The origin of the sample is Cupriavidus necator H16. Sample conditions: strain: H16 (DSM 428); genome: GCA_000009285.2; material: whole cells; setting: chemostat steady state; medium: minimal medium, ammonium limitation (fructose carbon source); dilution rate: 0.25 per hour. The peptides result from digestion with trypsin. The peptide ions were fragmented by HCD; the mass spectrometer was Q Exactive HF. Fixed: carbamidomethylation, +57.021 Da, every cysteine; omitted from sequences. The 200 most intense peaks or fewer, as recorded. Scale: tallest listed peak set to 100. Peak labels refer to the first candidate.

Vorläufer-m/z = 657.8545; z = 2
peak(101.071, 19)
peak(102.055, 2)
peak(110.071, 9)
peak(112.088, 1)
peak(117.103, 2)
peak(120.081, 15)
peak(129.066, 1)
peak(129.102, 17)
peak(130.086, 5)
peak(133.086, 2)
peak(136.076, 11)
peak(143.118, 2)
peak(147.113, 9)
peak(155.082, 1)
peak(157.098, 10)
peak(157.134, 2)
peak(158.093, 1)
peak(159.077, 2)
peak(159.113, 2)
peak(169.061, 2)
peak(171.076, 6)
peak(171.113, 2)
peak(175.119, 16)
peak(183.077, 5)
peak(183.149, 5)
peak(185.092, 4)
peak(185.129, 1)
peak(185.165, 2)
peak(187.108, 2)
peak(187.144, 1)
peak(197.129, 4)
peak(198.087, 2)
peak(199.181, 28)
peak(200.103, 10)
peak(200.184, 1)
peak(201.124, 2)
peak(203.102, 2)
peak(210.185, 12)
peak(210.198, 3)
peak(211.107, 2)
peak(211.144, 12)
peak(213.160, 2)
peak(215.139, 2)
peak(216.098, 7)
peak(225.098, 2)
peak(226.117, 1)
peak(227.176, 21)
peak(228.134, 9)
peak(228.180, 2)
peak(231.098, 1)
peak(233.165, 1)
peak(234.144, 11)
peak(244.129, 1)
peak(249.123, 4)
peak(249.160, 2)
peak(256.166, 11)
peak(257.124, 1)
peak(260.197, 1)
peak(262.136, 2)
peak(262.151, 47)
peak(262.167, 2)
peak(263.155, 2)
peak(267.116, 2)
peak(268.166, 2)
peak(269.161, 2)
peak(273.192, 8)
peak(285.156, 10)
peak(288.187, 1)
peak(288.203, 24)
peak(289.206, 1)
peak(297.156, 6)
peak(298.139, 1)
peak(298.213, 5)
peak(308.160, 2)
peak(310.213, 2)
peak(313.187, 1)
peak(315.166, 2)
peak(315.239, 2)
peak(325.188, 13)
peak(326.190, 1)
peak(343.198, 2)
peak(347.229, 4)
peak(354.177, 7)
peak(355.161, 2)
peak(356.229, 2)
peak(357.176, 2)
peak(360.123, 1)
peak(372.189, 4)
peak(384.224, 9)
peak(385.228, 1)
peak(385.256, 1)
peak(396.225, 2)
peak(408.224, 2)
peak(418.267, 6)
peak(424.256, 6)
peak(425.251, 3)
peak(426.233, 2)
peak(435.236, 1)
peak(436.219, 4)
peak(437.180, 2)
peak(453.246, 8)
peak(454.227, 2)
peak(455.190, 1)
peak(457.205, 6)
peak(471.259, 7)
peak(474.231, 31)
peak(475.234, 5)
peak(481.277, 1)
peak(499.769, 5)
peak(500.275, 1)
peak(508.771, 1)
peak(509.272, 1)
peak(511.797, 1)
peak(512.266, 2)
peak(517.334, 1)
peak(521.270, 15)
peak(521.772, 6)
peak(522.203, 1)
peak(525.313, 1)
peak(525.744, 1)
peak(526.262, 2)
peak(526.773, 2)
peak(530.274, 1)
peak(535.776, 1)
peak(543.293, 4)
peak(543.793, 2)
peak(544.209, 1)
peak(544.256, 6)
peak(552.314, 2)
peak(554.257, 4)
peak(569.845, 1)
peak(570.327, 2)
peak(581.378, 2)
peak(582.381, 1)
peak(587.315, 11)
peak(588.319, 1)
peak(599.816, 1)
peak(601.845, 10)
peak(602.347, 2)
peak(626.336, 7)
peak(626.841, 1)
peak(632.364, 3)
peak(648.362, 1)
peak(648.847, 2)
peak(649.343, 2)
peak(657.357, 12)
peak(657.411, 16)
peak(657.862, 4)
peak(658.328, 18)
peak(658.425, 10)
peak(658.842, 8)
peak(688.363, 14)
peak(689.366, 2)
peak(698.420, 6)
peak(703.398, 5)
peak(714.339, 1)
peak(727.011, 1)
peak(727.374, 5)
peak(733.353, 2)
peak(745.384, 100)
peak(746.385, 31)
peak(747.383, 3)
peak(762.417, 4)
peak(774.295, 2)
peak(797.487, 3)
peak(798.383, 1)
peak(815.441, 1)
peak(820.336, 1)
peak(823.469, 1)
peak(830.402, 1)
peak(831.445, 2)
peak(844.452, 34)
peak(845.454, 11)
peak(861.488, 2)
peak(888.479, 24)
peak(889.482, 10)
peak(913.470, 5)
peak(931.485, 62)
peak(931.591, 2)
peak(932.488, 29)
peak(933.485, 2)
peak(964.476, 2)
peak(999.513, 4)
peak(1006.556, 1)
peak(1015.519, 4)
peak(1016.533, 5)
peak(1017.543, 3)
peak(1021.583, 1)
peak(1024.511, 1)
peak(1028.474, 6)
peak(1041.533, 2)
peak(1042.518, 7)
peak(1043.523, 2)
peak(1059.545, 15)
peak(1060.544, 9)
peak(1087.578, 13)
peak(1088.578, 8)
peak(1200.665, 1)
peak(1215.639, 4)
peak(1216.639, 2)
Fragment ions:
  175.119 y1+
  262.151 y2+
  474.231 y4+
  587.315 y5+
  688.363 y6+
  745.384 y7+
  844.452 y8+
  931.485 y9+
  1059.545 y10+
  530.274 y10++
  1215.639 y12+
  157.098 b2+
  256.166 b3+
  384.224 b4+
  471.259 b5+
  570.327 b6+
  158.093 y1-NH3+
  457.205 y4-NH3+
  727.374 y7-H2O+
  913.470 y9-H2O+
  1041.533 y10-H2O+
  1042.518 y10-NH3+
  521.270 y10-H2O++
  453.246 b5-H2O+
  454.227 b5-NH3+
  552.314 b6-H2O+
  823.469 b9-H2O+
  129.102 a2+
  356.229 a4+
  648.847 parent-H2O++
  159.077 internal GT
  159.113 internal SV-CO
  183.149 internal LP-CO
  187.108 internal SV
  187.144 internal TL-CO
  197.129 internal TL-H2O
  198.087 internal QS-H2O
  211.144 internal LP
  215.139 internal TL
  216.098 internal QS
  226.117 internal SVG-H2O
  228.134 internal VQ
  244.129 internal SVG
  285.156 internal GVQ
  297.156 internal VQS-H2O
  315.166 internal VQS
  372.189 internal GVQS
  101.071 immonium Q
  112.088 immonium R-NH3
  263.155 y2+ isotope
  385.228 b4+ isotope
  475.234 y4+ isotope
  521.772 y10-H2O++ isotope
  588.319 y5+ isotope
  649.343 parent-H2O++ isotope
  689.366 y6+ isotope
  746.385 y7+ isotope
  747.383 y7+ 2nd isotope
  845.454 y8+ isotope
  932.488 y9+ isotope
  933.485 y9+ 2nd isotope
  1043.523 y10-NH3+ isotope
  1060.544 y10+ isotope
  1216.639 y12+ isotope
Proposed peptide: VGVQSVGTLPDSR
Certainty: near certain, 99%
Close rivals: none in contention
Modifications: none | Theoretical neutral mass: 1313.6939 Da | Precursor error: +0.4 ppm | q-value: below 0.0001 | Protein: Flp pilus assembly ATPase (cpaE2, Q0K4T7) | Position in protein: 334-346 | Neutral mass: 1313.694 Da
Probably mixed in: TESHVM[Oxidation]LVDLR (2+), giving b2+ 231.098, y2+ 288.203, b4+ 455.190, b5+ 554.257, y6+ 762.417, y7+ 861.488, b9+ 1028.474